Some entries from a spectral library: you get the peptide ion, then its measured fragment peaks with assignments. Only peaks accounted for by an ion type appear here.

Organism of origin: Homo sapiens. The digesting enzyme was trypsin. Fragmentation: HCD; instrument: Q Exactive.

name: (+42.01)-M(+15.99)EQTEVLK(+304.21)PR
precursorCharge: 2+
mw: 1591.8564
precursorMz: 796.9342
mass/charge;int;Annotation
101.071;18;imm. Q
102.055;25;imm. E
112.087;10;imm. R-17
157.108;5;y1-18
162.058;8;a1
175.119;27;y1
190.053;79;b1
255.097;35;b2-64
255.145;14;y2-17
272.171;67;y2
305.214;28;cleaved tag
319.096;7;b2
341.145;17;EQT-18 internal
359.155;7;EQT internal
383.156;15;b3-64
458.816;16;y5^2+
484.204;22;b4-64
523.337;18;y6^2+
530.191;10;b4-18
548.201;7;b4
573.863;11;y7^2+
613.244;13;b5-64
629.378;6;y8-17^2+
637.890;14;y8^2+
645.463;9;VLK(+304.21) internal
687.448;12;y3-17
693.404;6;y9-18^2+
702.411;18;y9^2+
704.474;21;y3
712.315;14;b6-64
764.935;100;prec-64^2+
774.504;6;EVLK(+304.21) internal
800.529;7;y4-17
817.557;40;y4
916.626;32;y5
1045.669;43;y6
1146.715;59;y7
1257.741;8;y8-17
1274.778;9;y8
Confidence: almost certain, 99%

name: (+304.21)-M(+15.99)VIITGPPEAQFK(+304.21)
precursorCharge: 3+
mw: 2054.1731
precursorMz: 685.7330
mass/charge;int;Annotation
101.071;7;imm. Q
102.055;8;imm. E
120.081;15;imm. F
155.082;27;GP internal
167.118;4;PP-28 internal
195.113;21;PP internal
199.108;12;PE-28 internal
200.103;7;AQ internal
227.103;24;PE internal
252.134;10;GPP internal
298.140;15;PEA internal
305.214;19;cleaved tag
324.156;34;PPE internal
353.182;6;TGPP internal
381.177;9;GPPE internal
395.193;13;PPEA internal
426.199;9;PEAQ internal
433.310;5;y1-18
451.320;93;y1
452.250;60;b1
487.321;34;b2-64
512.294;6;y6^2+
523.252;11;PPEAQ internal
523.324;18;a2
551.319;100;b2
560.820;23;y7^2+
598.389;77;y2
600.405;46;b3-64
636.408;13;a3
664.403;87;b3
708.439;5;y3-18
709.421;17;y3-17
713.489;21;b4-64
726.448;23;y3
749.493;5;a4
777.487;33;b4
780.459;4;y4-17
797.483;23;y4
814.537;12;b5-64
860.524;5;b5-18
871.558;12;b6-64
878.535;17;b5
908.514;3;y5-18
917.546;12;b6-18
926.528;6;y5
935.557;34;b6
1006.556;3;y6-17
1023.581;19;y6
1120.634;3;y7
Confidence: almost certain, 99%